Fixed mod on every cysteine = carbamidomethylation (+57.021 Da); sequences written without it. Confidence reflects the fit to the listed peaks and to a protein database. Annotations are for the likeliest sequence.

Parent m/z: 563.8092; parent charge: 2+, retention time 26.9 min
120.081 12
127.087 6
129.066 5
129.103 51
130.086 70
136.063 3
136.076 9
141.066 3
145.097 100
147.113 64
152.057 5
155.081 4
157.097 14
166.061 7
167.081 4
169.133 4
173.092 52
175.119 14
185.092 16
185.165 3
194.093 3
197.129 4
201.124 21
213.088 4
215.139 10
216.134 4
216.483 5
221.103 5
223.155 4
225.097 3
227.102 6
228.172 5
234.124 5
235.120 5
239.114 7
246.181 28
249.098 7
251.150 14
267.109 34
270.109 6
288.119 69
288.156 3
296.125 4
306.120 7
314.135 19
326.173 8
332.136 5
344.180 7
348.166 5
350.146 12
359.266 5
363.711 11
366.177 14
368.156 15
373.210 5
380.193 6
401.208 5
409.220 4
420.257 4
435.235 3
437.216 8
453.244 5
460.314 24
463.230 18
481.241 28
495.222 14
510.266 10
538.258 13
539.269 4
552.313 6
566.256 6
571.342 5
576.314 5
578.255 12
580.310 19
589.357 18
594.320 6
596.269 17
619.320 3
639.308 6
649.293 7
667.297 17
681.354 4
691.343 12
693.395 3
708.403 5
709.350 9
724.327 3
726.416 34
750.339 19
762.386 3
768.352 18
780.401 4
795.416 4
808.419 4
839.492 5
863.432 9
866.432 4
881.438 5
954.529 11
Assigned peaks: {"147.113": "y1", "246.181": "y2", "359.266": "y3", "460.314": "y4", "589.357": "y5", "726.416": "y6", "363.711": "y6++", "839.492": "y7", "420.257": "y7++", "954.529": "y8", "173.092": "b2", "288.119": "b3", "401.208": "b4", "538.258": "b5", "768.352": "b7", "881.438": "b8", "129.103": "y1-H2O", "130.086": "y1-NH3", "228.172": "y2-H2O", "571.342": "y5-H2O", "708.403": "y6-H2O", "155.081": "b2-H2O", "270.109": "b3-H2O", "649.293": "b6-H2O", "750.339": "b7-H2O", "863.432": "b8-H2O", "145.097": "a2", "373.210": "a4", "510.266": "a5", "197.129": "int. TL-H2O", "215.139": "int. TL", "223.155": "int. IH-CO", "239.114": "int. HE-CO", "249.098": "int. HE-H2O", "251.150": "int. IH", "267.109": "int. HE", "326.173": "int. ETL-H2O", "344.180": "int. ETL", "350.146": "int. HET-H2O", "366.177": "int. DIH", "368.156": "int. HET", "380.193": "int. IHE", "437.216": "int. ADIH", "481.241": "int. IHET", "495.222": "int. DIHE"}
Suggested sequence: TADIHETLVK
Probability correct: 0.99
Share of listed intensity explained: 68%; Bonds covered: 8 of 9; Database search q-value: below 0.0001; Order taken from the database: T1-A2

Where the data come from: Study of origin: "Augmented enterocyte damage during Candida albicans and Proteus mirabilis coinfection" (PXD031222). The study's record names Candida albicans and Proteus mirabilis HI4320. Conditions of this sample: strain: HI4320; medium: KBM cell culture medium; treatment: none (unconditioned medium); time: 5 h. Peptides were generated by digestion with trypsin. The spectra were recorded on Q Exactive HF.